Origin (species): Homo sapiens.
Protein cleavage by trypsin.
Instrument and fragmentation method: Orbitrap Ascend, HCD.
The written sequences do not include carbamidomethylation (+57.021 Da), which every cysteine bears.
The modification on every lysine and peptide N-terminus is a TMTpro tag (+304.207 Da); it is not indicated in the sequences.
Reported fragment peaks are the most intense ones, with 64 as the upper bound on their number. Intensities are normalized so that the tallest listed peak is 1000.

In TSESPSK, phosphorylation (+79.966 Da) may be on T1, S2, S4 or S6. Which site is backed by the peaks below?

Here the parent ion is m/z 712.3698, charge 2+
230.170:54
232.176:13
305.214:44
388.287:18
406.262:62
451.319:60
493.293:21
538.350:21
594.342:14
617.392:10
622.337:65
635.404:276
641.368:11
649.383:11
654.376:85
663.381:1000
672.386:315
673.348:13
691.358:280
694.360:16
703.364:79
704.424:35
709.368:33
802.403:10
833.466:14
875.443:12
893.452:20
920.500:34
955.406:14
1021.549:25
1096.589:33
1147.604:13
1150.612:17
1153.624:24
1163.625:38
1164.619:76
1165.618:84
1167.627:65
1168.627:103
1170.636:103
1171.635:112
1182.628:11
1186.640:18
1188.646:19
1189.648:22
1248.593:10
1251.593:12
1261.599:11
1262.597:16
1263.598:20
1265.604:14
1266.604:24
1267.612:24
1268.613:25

The position is S4, as in TSES[Phospho]PSK. b2 at 493.293, b3 at 622.337 and y4 at 802.403: consistent with S4, not with S2. Evidence: y2 at 538.350 and y3 at 635.404. Fits S4. Does not fit S6. Supporting ion data: b1 at 406.262, b2 at 493.293 and b3 at 622.337. Fit: S4, not T1.

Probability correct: 99%
Ions assigned: y1 (451.319); y2 (538.350); y3 (635.404); y4 (802.403); b1 (406.262); b2 (493.293); b3 (622.337); y3-H2O (617.392); y4-H3PO4 (704.424); y5-H3PO4 (833.466); y6-H3PO4 (920.500); b4-H3PO4 (691.358); b6-H3PO4 (875.443); b6-H2O (955.406); a3 (594.342); parent-H3PO4++ (663.381); parent-H2O++ (703.364); intact tag (305.214)